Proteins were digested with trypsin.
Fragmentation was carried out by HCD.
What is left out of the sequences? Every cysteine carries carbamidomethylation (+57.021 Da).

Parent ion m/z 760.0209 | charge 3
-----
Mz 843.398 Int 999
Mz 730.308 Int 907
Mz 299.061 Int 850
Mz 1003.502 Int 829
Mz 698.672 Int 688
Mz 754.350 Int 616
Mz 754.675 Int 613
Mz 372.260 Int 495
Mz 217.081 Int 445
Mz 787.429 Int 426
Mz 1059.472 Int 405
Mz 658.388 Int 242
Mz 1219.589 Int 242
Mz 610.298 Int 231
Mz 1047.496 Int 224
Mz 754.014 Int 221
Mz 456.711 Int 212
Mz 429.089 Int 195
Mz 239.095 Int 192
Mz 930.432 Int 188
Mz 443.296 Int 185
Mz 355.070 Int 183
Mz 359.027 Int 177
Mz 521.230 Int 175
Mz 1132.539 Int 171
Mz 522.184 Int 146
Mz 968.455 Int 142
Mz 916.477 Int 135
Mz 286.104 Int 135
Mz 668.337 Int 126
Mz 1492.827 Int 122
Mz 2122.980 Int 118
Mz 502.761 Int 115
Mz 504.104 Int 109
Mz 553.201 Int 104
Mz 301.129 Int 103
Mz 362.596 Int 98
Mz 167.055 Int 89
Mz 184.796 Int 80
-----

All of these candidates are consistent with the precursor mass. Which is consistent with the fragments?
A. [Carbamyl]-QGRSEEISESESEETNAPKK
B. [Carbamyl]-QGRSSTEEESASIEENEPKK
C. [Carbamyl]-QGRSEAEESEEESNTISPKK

(A)

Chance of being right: 0.99
Identified fragments:
  843.40 b7
  730.31 b6
  1003.50 y9
  754.35 precursor-17(3+)
  372.26 y3
  217.08 int SE
  787.43 y7
  1059.47 b9
  658.39 y6
  1219.59 y11
  610.30 y11(2+)
  754.01 precursor-18(3+)
  456.71 b8-18(2+)
  930.43 b8
  443.30 y4
  521.23 b9-18(2+)
  1132.54 y10
  916.48 y8